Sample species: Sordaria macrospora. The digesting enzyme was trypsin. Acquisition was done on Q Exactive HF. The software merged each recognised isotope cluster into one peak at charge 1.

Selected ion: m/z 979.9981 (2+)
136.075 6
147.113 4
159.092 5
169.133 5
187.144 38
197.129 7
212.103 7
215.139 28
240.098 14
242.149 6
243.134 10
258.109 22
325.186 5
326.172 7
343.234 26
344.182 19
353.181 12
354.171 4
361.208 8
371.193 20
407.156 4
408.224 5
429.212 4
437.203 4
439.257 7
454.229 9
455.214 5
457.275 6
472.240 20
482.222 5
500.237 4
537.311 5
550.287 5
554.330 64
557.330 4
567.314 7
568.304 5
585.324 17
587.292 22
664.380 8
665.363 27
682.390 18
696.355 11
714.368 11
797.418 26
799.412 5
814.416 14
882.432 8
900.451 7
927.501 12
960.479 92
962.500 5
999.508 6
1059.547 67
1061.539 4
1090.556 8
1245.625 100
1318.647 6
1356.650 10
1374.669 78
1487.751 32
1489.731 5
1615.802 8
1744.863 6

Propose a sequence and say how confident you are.
TLEQLEWVYDQPNPVK (0.99)

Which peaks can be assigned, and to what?
136.075 -> Imm-Y; 147.113 -> y1+; 159.092 -> Imm-W; 187.144 -> a2+; 197.129 -> b2-H2O+; 212.103 -> internal-PN; 215.139 -> b2+; 240.098 -> internal-EQ-H2O; 242.149 -> internal-QL; 243.134 -> internal-LE; 258.109 -> internal-EQ; 326.172 -> b3-H2O+; 343.234 -> y3+; 344.182 -> b3+; 353.181 -> internal-LEQ-H2O; 371.193 -> internal-LEQ; 407.156 -> internal-YDQ; 408.224 -> internal-PNPV; 429.212 -> internal-LEW; 454.229 -> b4-H2O+; 455.214 -> b4-NH3+; 457.275 -> y4+; 472.240 -> b4+; 500.237 -> internal-EQLE; 554.330 -> y5+; 557.330 -> a5+; 567.314 -> b5-H2O+; 568.304 -> b5-NH3+; 585.324 -> b5+; 665.363 -> y6-NH3+; 682.390 -> y6+; 696.355 -> b6-H2O+; 714.368 -> b6+; 797.418 -> y7+; 799.412 -> y13-H2O++; 882.432 -> b7-H2O+; 900.451 -> b7+; 960.479 -> y8+; 999.508 -> b8+; 1059.547 -> y9+; 1245.625 -> y10+; 1356.650 -> y11-H2O+; 1374.669 -> y11+; 1487.751 -> y12+; 1615.802 -> y13+; 1744.863 -> y14+